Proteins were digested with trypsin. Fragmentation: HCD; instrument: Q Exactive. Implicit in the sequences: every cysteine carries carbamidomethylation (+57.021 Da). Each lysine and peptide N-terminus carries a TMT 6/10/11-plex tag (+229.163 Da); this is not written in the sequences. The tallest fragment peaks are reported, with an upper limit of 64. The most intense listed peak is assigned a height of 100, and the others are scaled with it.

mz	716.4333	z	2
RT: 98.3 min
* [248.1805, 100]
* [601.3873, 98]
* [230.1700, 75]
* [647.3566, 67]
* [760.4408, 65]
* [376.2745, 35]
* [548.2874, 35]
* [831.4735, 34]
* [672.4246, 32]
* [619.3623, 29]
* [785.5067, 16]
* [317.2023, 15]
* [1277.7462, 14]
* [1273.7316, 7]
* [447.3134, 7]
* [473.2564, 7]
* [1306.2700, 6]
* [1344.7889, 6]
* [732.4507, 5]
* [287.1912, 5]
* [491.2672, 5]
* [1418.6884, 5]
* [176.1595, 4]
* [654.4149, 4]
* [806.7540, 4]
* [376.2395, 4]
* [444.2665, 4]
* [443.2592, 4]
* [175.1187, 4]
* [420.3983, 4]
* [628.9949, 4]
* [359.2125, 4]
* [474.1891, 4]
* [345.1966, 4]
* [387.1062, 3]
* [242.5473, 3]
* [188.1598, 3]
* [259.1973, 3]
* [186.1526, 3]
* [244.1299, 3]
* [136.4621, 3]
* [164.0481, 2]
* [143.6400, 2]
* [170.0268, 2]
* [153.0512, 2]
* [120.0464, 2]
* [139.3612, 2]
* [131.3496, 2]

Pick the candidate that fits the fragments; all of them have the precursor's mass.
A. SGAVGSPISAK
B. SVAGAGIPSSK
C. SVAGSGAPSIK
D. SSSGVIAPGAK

Selected: D, SSSGVIAPGAK. Series b and y, matched ions: 3 for A, 2 for B, 2 for C and 11 for D.

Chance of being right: 99%
Identified fragments:
m/z 230.17: intact tag
m/z 244.13: int SGV
m/z 317.20: b1
m/z 376.24: a2
m/z 376.27: y1
m/z 447.31: y2
m/z 473.26: b3-H2O
m/z 491.27: b3
m/z 548.29: b4
m/z 601.39: y4
m/z 619.36: a5
m/z 647.36: b5
m/z 672.42: y5
m/z 732.45: a6
m/z 760.44: b6
m/z 785.51: y6
m/z 831.47: b7